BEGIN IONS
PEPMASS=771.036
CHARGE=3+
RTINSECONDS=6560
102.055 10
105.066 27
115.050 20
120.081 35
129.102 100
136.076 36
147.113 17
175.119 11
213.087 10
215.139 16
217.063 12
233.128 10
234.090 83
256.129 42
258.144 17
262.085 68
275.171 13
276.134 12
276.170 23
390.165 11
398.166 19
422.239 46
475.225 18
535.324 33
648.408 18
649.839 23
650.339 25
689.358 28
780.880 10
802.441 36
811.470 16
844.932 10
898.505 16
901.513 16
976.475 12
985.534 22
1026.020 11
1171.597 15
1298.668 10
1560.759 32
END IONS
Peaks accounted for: 102.055 -> imm(E), 120.081 -> imm(F), 129.102 -> y1-H2O, 136.076 -> imm(Y), 147.113 -> y1, 234.090 -> a2, 258.144 -> y2-NH3, 262.085 -> b2, 275.171 -> y2, 276.134 -> int FQ, 276.170 -> int FK, 390.165 -> int PYE, 422.239 -> y3, 535.324 -> y4, 648.408 -> y5, 780.880 -> y13²⁺, 811.470 -> y6, 844.932 -> y14²⁺, 898.505 -> y7, 985.534 -> y8, 1171.597 -> y10, 1560.759 -> y13
Interpretation: SC[+71.0371]VDFKPYEGESSYIIFQK
Posterior probability: 75%

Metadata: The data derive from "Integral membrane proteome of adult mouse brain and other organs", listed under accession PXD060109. The sample material stems from Mus musculus. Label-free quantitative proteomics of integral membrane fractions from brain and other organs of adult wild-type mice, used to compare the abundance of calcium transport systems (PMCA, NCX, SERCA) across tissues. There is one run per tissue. Sample details: genotype: wild type; material: kidney; extract: integral membrane fraction (carbonate-extracted); time: adult. Proteins were proteolysed with trypsin.